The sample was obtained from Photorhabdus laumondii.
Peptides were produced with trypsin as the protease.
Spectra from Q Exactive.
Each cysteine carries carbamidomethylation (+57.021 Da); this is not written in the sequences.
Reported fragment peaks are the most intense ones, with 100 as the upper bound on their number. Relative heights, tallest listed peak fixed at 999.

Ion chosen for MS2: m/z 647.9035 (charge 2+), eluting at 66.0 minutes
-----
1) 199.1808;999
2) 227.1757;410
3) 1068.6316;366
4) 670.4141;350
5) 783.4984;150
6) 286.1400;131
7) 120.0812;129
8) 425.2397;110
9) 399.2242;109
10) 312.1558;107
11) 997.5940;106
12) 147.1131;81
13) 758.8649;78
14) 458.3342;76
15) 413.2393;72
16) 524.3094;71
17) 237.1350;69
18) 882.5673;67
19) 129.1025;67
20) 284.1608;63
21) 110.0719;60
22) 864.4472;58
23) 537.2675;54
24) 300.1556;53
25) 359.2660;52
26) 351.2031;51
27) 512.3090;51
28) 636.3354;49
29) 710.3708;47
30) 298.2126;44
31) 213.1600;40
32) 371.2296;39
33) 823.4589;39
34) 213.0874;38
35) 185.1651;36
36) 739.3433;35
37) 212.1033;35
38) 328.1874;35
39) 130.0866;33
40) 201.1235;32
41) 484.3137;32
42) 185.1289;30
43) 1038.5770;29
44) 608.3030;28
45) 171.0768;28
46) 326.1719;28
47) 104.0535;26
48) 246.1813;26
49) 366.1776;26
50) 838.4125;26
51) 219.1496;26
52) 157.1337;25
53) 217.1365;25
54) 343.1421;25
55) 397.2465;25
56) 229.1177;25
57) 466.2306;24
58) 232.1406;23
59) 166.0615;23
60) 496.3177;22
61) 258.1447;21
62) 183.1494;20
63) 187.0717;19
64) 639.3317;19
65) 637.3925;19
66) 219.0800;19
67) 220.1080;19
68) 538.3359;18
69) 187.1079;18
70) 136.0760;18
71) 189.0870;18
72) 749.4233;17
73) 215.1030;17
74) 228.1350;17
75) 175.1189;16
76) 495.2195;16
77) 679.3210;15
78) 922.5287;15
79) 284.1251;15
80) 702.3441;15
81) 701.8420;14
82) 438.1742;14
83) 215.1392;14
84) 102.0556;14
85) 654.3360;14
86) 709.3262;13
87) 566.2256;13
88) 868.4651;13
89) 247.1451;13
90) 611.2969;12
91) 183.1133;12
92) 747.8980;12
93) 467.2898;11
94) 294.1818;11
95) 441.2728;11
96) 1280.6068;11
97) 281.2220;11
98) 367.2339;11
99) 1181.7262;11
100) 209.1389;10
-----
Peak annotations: 147.1131: y1 | 246.1813: y2 | 359.2660: y3 | 458.3342: y4 | 670.4141: y6 | 783.4984: y7 | 882.5673: y8 | 997.5940: y9 | 1068.6316: y10 | 1181.7262: y11 | 227.1757: b2 | 298.2126: b3 | 413.2393: b4 | 512.3090: b5 | 129.1025: y1-H2O | 130.0866: y1-NH3 | 199.1808: a2 | 484.3137: a5 | 157.1337: int IA-CO | 185.1289: int IA | 185.1651: int VL-CO | 187.0717: int AD | 187.1079: int DV-CO | 213.0874: int PD | 213.1600: int VL | 215.1030: int DV | 286.1400: int ADV | 300.1556: int IAD | 312.1558: int PDV | 326.1719: int LPD | 328.1874: int DVL | 399.2242: int IADV | 425.2397: int DVLP | 524.3094: int PDVLV
Suggested sequence: LIADVLPDVLVK (0.99)
PTMs: none
Theoretical neutral mass: 1293.7908 Da
Intensity explained: 69%
Source protein: Bifunctional protein HldE (hldE, Q7N0C3)
Precursor neutral mass: 1293.792 Da
Residues whose order the peaks leave open: P7-D8